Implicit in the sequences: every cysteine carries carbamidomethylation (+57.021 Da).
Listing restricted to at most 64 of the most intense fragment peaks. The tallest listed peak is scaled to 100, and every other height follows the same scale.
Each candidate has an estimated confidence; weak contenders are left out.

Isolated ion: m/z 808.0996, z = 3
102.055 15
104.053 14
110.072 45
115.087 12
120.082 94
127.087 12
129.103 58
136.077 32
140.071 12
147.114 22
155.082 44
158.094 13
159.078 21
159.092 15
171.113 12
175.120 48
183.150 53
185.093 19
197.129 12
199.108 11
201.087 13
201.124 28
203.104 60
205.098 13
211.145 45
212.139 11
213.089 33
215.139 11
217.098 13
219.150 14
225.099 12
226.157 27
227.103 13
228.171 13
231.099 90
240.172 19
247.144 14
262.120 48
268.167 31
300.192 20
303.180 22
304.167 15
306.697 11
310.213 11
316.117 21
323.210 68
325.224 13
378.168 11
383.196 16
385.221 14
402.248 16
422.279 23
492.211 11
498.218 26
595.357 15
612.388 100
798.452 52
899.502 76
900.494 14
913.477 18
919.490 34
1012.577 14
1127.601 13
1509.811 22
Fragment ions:
102.055 Imm-E
120.082 Imm-F
127.087 internal PG-CO
155.082 internal PG
158.094 y1-NH3
159.078 internal TG
171.113 internal GL
175.120 y1
183.150 internal PL-CO
197.129 internal VP
199.108 internal EP-CO
203.104 a2
211.145 internal PL
213.089 b2-H2O
215.139 internal IT
226.157 internal PK
227.103 internal EP
228.171 internal KV
231.099 b2
262.120 internal FN
268.167 internal PGL
303.180 y2
306.697 y5^2
310.213 internal PLV
323.210 internal PPK
325.224 internal PKV
378.168 b3
383.196 internal PGLD
385.221 y3-NH3
402.248 y3
422.279 internal PPKV
492.211 b4
595.357 y5-NH3
612.388 y5
798.452 y7
899.502 y8
913.477 b8
1012.577 y9
1127.601 y10
1509.811 y14
Rank 1: TEFNPPKVPGLDDITGEPLVQR
Estimated probability: 99%
Chemical formula: C108H172N28O35
Precursor mass error: +9.5 ppm
Cleavages seen: 12 of 21
Termini: one end was not made by the enzyme

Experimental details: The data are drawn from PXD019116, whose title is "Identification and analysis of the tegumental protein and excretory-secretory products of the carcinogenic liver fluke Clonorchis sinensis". The study covers Rattus norvegicus and Clonorchis sinensis. Sample conditions: time: adult stage. Enzymatic digestion was performed using trypsin. Measurements were performed with LTQ Orbitrap Elite as the instrument.